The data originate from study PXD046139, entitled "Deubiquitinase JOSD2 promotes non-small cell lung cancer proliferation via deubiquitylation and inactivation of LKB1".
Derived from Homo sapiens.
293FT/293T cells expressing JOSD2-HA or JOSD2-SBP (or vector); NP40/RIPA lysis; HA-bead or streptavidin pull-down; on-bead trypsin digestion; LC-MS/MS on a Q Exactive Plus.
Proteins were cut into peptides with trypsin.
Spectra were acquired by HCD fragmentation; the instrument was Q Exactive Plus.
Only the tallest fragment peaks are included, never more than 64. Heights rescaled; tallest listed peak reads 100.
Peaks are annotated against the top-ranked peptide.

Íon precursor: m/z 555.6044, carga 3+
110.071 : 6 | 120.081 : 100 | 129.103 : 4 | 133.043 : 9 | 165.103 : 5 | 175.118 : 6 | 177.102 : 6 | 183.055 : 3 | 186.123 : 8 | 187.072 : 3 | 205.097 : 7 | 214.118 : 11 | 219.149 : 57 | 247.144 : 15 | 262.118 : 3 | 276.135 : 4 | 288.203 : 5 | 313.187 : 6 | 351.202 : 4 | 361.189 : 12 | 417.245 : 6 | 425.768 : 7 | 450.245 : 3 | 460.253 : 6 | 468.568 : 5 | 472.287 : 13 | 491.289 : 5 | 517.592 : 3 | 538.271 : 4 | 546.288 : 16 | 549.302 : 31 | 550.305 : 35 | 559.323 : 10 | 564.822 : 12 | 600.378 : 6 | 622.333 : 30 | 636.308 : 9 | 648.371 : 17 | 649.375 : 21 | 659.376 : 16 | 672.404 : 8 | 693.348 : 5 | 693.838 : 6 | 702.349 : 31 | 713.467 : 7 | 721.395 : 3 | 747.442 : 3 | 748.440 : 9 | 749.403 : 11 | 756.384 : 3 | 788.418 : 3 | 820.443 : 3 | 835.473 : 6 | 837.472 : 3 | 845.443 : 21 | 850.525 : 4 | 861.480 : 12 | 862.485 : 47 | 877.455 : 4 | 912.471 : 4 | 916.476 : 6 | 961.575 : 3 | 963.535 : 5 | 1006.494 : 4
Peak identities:
110.07  immonium H
120.08  immonium F
133.04  immonium C(cam)
175.12  y1
262.12  b3
425.77  y7^2
468.57  y11^3
472.29  y4
491.29  y8^2
517.59  y12^3
564.82  y9^2
600.38  y5
622.33  y10^2
693.35  y11-18^2
693.84  y11-17^2
702.35  y11^2
713.47  y6
850.53  y7
Call: GGFC(+57.02)N(+0.98)FMHLKPISR (very high)
Modifications: carbamidomethylation on C4 and deamidation on N5
Molecular formula: C74H113N21O19S2
Matched intensity: 35%
Cleavages seen: 10 of 13
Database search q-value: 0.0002
Organism: Homo sapiens